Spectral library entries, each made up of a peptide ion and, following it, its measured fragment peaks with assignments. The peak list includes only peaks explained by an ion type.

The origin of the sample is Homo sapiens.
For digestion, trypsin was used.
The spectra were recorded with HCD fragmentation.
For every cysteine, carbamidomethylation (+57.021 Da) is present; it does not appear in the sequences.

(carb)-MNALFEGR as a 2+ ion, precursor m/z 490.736
86.097 [19.9] = imm L/I | 87.056 [13.6] = imm N | 104.053 [61.1] = imm M | 112.087 [2.5] = imm R-NH3 | 120.081 [6.5] = imm F |
147.059 [37.3] = a1 | 158.092 [12.6] = y1-NH3 | 175.054 [56.8] = b1 | 175.119 [12.5] = y1 | 186.088 [6.8] = NA internal |
232.140 [36.7] = y2 | 272.070 [8.0] = b2-NH3 | 277.119 [2.7] = FE internal | 289.096 [62.9] = b2 | 299.171 [5.4] = NAL internal |
332.139 [5.0] = a3 | 360.133 [32.3] = b3 | 361.183 [18.3] = y3 | 473.221 [3.9] = b4 | 508.251 [100.0] = y4 |
621.336 [61.9] = y5 | 692.373 [27.5] = y6 | 789.391 [9.0] = y7-NH3 | 806.415 [27.5] = y7
Confidence: 99%